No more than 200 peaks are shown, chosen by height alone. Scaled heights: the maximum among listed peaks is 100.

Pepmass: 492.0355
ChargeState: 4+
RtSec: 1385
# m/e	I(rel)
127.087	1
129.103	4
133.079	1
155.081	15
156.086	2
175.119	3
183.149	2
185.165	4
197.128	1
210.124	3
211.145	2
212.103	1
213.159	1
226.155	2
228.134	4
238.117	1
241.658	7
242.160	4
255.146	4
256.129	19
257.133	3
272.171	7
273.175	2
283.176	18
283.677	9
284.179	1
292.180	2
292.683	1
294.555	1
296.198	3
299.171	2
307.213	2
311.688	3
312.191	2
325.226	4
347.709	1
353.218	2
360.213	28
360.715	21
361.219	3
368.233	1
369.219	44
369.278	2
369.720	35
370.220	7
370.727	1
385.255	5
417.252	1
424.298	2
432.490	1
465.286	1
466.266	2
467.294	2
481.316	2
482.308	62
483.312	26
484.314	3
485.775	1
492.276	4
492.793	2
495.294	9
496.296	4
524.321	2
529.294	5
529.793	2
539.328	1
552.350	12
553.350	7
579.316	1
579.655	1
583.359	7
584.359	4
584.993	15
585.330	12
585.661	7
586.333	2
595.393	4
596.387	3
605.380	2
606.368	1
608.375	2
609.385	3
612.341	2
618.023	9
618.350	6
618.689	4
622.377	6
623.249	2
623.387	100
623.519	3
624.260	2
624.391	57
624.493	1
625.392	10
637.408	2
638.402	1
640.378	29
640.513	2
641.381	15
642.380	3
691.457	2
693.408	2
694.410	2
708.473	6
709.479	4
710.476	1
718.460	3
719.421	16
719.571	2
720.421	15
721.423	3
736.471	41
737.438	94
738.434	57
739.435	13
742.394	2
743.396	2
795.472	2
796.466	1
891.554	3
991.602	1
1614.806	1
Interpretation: LVLRPSEISNSPEVIRR (strong, 90%)
Modified residues: none
Molecular formula: C85H149N27O26
Calculated monoisotopic mass: 1964.1167 Da
Backbone bonds with an ion: 7 of 16
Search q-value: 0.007
From protein: Succinate CoA transferase (Amuc_0206, B2UMA1)
Protein positions: 328-344
Taxon: Akkermansia muciniphila
Precursor neutral mass: 1964.113 Da
Annotated peaks:
* 175.119 = y1
* 185.165 = a2
* 213.159 = b2
* 485.775 = y8++
* 529.294 = y9++
* 529.793 = y9++ iso1
* 584.993 = y15+++
* 585.330 = y15+++ iso1
* 585.661 = y15+++ iso2
* 618.023 = y16+++
* 742.394 = y13++
* 795.472 = b7
Further peaks fit a co-eluting peptide: KPVVGAAIPGTPLPR (3+), giving b2 226.155, y2 272.171, b3 325.226, y3 385.255, b5 481.316, y4 482.308, b6 552.350, y5 583.359, b7 623.387, y6 640.378, b8 736.471

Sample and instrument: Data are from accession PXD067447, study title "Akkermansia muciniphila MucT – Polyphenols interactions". The origin of the sample is Akkermansia muciniphila ATCC BAA-835. Experimental condition: strain: MucT (ATCC BAA-835); material: cells; medium: basal medium; treatment: vehicle control; time: 12 h. Cleaved with trypsin. The instrument in this experiment was Orbitrap Exploris 480; ions were fragmented by HCD.